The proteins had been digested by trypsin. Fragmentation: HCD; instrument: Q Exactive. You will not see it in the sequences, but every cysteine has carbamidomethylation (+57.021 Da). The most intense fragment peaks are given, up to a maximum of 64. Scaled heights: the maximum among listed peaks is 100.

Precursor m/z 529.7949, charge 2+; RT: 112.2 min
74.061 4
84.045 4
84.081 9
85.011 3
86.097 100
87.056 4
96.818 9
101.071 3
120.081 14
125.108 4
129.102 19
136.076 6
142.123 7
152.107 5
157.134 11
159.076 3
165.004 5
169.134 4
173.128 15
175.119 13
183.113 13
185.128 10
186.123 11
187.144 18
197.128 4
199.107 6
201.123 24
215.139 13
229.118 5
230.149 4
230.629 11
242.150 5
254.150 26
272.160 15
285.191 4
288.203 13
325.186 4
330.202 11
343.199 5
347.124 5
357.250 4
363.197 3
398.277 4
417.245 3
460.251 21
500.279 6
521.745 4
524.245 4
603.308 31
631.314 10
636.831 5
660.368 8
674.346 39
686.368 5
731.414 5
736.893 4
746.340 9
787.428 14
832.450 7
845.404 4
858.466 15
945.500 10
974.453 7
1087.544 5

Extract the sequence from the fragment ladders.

The precursor ion at m/z 529.7949 carries charge 2+, so its neutral mass is 1057.575 Da.

The y series goes from the C-terminus, and its starting value is water plus a proton (19.018):
y1 175.119: +156.101 = R
y3 417.245: +242.126 = tentatively E + L/I, or K + N, order unknown
y ion 603.308: +186.063 = tentatively W, or A + D, or E + G, order unknown
y ion 674.346: +71.038 = A
y ion 787.428: +113.082 = L/I
y ion 858.466: +71.038 = A
y ion 945.500: +87.034 = S
From the last y ion to the whole peptide (MH+): 113.08 = L/I

Beginning at a proton (1.007), read the b ions from the N-terminus:
b2 201.123: +200.116 = tentatively L/I + S, or T + V, order unknown
b3 272.160: +71.037 = A

Combined: LSALA[gap 186.063][gap 242.126]R. These steps give only the mass of each gap. L is written for L/I.

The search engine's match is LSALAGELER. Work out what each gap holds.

186.063 = GE (calculated 186.064)
242.126 = LE (calculated 242.127)
Total: 1057.577 Da calculated, 1057.575 Da from the precursor.

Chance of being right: 0.99
Peak labels: 86.097 (immonium L/I), 674.346 (y6), 603.308 (y5), 254.150 (b3-H2O), 201.123 (b2), 858.466 (y8), 272.160 (b3), 173.128 (a2), 787.428 (y7), 175.119 (y1), 183.113 (b2-H2O), 157.134 (internal AL-CO), 185.128 (internal AL), 945.500 (y9), 343.199 (internal SALA), 242.150 (internal LAG), 84.045 (immonium E-H2O), 159.076 (internal SA), 417.245 (y3)